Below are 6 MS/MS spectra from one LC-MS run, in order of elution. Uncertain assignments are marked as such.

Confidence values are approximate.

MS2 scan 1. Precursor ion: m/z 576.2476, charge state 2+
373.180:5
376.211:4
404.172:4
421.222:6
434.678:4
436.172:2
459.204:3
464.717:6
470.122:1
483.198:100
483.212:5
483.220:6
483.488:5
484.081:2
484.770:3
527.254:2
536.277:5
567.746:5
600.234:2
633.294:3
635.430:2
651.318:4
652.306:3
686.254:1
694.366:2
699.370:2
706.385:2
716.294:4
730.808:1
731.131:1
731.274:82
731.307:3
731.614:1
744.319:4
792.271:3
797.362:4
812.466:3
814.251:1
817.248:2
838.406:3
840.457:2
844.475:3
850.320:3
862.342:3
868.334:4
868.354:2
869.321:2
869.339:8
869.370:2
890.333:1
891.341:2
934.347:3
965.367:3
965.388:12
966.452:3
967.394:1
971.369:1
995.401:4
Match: SVPHPY[Phospho]ESR
Confidence: 95%
Chemical formula: C47H71N14O18P | Precursor mass error: -0.2 ppm | Species: Homo sapiens
Fragment ions:
y3-H2O+: 373.180
b4+: 421.222
y6++: 434.678
y7++: 483.198
prec-H3PO4++: 527.254
y5+: 731.274
y6-H2O+: 850.320
y6+: 868.334
b7+: 890.333
y7+: 965.388

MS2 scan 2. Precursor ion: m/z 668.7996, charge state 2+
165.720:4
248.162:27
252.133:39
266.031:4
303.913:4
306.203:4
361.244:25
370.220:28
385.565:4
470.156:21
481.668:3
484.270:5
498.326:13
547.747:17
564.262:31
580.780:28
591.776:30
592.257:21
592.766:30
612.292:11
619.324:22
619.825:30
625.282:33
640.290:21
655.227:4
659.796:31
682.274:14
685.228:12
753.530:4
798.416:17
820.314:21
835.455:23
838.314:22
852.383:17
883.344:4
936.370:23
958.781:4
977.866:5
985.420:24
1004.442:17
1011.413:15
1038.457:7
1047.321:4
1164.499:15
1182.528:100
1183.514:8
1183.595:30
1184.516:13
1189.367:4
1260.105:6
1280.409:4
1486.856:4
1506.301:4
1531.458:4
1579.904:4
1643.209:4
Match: GPPTY[Phospho]NEHITK
Confidence: 85%
Chemical formula: C56H86N15O21P | Precursor mass error: -1.0 ppm | Species: Homo sapiens
Fragment ions:
y2+: 248.162
b3+: 252.133
y3+: 361.244
y10++: 640.290
prec-H2O++: 659.796
internal PTY[Phospho]NE: 685.228
y9-H2O+: 1164.499
y9+: 1182.528

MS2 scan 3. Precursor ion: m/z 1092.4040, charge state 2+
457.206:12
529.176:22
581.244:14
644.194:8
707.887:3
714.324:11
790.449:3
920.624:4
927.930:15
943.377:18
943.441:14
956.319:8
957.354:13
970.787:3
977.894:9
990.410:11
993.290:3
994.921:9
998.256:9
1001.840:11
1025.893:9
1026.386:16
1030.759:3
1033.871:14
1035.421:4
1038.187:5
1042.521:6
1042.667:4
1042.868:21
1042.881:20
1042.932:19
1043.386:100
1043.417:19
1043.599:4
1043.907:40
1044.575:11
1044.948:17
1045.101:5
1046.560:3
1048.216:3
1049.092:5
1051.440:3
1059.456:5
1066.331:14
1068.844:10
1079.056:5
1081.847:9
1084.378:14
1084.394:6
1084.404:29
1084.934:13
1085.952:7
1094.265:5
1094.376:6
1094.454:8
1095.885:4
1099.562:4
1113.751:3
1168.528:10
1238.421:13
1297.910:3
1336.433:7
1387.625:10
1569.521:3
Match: NEVNGTSEDIKS[Phospho]EGDTQS[Phospho]N
Confidence: 55%
Lower-ranked matches: NEVNGTSEDIKS[Phospho]EGDT[Phospho]QSN - 30%
Localization is not certain.
Species: Homo sapiens
Fragment ions for the first candidate:
b4+: 457.206
y5+: 644.194
b18++: 1026.386
prec-H3PO4++: 1043.417
b10+: 1059.456
y10+: 1238.421
y11-NH3+: 1336.433
y13+: 1569.521

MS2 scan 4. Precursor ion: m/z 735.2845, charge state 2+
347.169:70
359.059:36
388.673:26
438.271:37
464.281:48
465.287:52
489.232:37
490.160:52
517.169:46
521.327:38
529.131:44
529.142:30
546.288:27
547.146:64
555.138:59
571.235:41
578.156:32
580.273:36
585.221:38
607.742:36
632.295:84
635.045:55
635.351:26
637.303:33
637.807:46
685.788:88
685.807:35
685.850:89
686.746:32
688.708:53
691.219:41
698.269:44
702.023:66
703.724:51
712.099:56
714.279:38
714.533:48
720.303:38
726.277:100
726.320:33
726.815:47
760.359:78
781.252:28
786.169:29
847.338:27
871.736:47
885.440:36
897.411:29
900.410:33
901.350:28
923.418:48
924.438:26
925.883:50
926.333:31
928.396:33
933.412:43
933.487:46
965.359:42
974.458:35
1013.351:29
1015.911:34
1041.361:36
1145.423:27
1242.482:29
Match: SDTY[Phospho]YQSPTGDR
Confidence: 70%
Lower-ranked matches: S[Phospho]DTYYQSPTGDR - 15%
Localization is not certain.
Species: Homo sapiens
Fragment ions for the first candidate:
y3+: 347.169
b4-H2O+: 529.131
b4+: 547.146
y6+: 632.295
prec-H2O++: 726.277
y7+: 760.359
y8+: 923.418

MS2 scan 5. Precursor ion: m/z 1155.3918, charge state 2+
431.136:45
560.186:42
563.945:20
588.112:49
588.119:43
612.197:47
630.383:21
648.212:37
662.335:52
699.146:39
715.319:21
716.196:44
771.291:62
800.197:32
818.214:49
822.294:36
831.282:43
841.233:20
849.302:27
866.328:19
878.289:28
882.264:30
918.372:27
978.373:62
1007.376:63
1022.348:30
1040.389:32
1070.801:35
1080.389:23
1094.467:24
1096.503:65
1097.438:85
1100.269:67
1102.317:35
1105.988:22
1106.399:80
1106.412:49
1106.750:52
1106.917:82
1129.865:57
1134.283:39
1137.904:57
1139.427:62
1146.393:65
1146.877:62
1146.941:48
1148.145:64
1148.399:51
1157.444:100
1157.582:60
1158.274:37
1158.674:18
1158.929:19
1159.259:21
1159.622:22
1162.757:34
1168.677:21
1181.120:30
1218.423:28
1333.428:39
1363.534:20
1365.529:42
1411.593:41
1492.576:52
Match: EEGEDSMAQEEKEETGDDS[Phospho]D
Confidence: 50%
Lower-ranked matches: EEGEDSMAQEEKEET[Phospho]GDDSD - 40%
Localization is not certain.
Species: Homo sapiens
Fragment ions for the first candidate:
b5+: 560.186
y5+: 588.119
y7-H2O+: 800.197
y7+: 818.214
b8-H2O+: 831.282
b8+: 849.302
b10+: 1106.399
y10-H3PO4+: 1106.412
prec-H2O++: 1146.393
prec-NH3++: 1146.877
b11-NH3+: 1218.423
y11+: 1333.428
b12+: 1363.534
b13+: 1492.576

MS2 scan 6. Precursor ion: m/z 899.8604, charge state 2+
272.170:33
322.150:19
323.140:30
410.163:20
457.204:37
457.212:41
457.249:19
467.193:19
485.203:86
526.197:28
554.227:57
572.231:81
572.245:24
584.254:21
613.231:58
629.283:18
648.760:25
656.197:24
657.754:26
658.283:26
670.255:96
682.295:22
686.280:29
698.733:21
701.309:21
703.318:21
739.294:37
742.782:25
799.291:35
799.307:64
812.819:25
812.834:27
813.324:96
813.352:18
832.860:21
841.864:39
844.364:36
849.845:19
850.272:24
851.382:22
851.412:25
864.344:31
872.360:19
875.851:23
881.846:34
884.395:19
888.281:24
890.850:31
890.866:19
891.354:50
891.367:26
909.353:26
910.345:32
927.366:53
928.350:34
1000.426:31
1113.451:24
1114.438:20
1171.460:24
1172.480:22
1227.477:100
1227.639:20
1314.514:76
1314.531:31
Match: SSFYSGGWQEGSSS[Phospho]PR
Confidence: 85%
Lower-ranked matches: SSFYSGGWQEGSS[Phospho]SPR - 10%
Localization is not certain.
Chemical formula: C74H104N21O30P | Precursor mass error: +3.7 ppm | Species: Homo sapiens
Fragment ions for the first candidate:
y2+: 272.170
a4+: 457.204
b4-H2O+: 467.193
b4+: 485.203
y4+: 526.197
b5-H2O+: 554.227
b5+: 572.231
y5+: 613.231
y12-H2O++: 648.760
y12++: 657.754
a7+: 658.283
y6+: 670.255
b7+: 686.280
y7-H3PO4+: 701.309
y13++: 739.294
y7+: 799.291
y14++: 812.819
a8+: 844.364
b8+: 872.360
prec-H2O++: 890.850
prec-NH3++: 891.354
y8-H2O+: 909.353
y8-NH3+: 910.345
y8+: 927.366
b9+: 1000.426
y9+: 1113.451
y11+: 1227.477
y12+: 1314.514

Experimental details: Organism of origin: Homo sapiens. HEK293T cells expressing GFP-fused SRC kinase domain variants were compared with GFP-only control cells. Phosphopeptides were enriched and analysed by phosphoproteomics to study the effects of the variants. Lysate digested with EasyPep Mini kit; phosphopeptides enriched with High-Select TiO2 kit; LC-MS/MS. Recorded for this sample: strain: HEK293T; material: cell lysate; extract: TiO2 phosphopeptide enrichment. The protease used was trypsin.